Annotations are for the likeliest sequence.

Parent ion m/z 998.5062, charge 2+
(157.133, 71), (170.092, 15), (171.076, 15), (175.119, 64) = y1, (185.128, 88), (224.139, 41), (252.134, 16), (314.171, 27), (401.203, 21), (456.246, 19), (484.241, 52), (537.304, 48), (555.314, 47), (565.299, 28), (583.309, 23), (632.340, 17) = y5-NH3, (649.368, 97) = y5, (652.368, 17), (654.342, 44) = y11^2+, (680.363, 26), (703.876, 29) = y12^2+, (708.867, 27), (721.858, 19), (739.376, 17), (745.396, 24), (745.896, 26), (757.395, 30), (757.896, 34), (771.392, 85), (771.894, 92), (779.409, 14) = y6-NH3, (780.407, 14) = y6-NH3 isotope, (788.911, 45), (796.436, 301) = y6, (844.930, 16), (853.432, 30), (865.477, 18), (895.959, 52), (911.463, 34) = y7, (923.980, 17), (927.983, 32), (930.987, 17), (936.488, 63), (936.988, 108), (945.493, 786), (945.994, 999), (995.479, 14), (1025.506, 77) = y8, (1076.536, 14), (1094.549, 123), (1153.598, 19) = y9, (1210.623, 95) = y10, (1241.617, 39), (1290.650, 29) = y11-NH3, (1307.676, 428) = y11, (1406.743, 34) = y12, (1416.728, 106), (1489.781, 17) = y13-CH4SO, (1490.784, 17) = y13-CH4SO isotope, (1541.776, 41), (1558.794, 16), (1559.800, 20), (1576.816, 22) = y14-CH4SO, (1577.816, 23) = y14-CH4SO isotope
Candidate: (+42.01)-ALESM(+15.99)VPGKNDFPYTIR
Reliability: 0.90
Other contenders: n/a
Modified residues: acetylation on the N-terminus and oxidation on M5
Formula: C89H138N22O28S
Precursor mass error: +10.4 ppm
Share of listed intensity explained: 28%
Bonds covered: 9 of 16
Measured neutral mass: 1994.998 Da

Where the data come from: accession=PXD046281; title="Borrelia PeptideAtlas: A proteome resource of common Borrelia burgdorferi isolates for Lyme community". Taxon: Borreliella burgdorferi. Sample conditions: run type: fraction series; strain: B31-5A4; extract: total proteome, high pH reversed-phase fractionation; fraction: fraction 13.